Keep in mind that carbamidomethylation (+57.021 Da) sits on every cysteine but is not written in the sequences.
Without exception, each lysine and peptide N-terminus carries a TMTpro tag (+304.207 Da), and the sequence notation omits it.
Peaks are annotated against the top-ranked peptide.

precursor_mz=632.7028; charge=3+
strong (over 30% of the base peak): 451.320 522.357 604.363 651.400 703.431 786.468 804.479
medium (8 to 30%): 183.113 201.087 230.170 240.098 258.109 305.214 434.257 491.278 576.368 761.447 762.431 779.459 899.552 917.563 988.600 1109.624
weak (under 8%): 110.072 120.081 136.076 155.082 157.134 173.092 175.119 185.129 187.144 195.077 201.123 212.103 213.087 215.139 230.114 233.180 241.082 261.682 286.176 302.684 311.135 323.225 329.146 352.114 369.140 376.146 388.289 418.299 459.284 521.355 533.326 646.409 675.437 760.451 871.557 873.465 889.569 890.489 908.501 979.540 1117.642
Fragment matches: 451.320 = y1 +K, 522.357 = y2 +A, 261.682 = y2^2+, 651.400 = y3 +E, 779.459 = y4 +Q, 908.501 = y5 +E, 979.540 = y6 +A, 434.257 = b1 +E, 491.278 = b2 +G, 604.363 = b3 +I, 703.431 = b4 +V, 804.479 = b5 +T, 917.563 = b6 +L, 988.600 = b7 +A, 1117.642 = b8 +E, 761.447 = y4-H2O, 762.431 = y4-NH3, 890.489 = y5-H2O, 786.468 = b5-H2O, 899.552 = b6-H2O, 576.368 = a3, 675.437 = a4, 889.569 = a6, 157.134 = internal-LA-CO, 173.092 = internal-AE-CO, 183.113 = internal-VT-H2O, 185.129 = internal-LA, 187.144 = internal-TL-CO, 201.087 = internal-AE, 201.123 = internal-VT, 215.139 = internal-TL, 230.114 = internal-EQ-CO, 240.098 = internal-EQ-H2O, 258.109 = internal-EQ, 286.176 = internal-TLA, 311.135 = internal-AEQ-H2O, 329.146 = internal-AEQ, 305.214 = whole tag
Top candidate: EGIVTLAEQEAK (secure)
Mods: only the fixed ones
Molecular formula: C71[13C]14H144N16[15N]4O27
Precursor error: +0.3 ppm
Cleavages seen: 11 of 11
Species: Python bivittatus
Neutral mass: 1895.087 Da

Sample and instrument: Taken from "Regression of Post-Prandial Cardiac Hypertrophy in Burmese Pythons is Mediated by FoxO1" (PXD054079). Sample from Python bivittatus. Experimental condition: material: heart ventricle tissue; mixed: pooled feeding timepoints (TMT multiplex). Enzymatic digestion was performed using trypsin. These spectra were measured on Q Exactive HF-X. Fragments with a clear isotope pattern were recalculated as singly charged ions.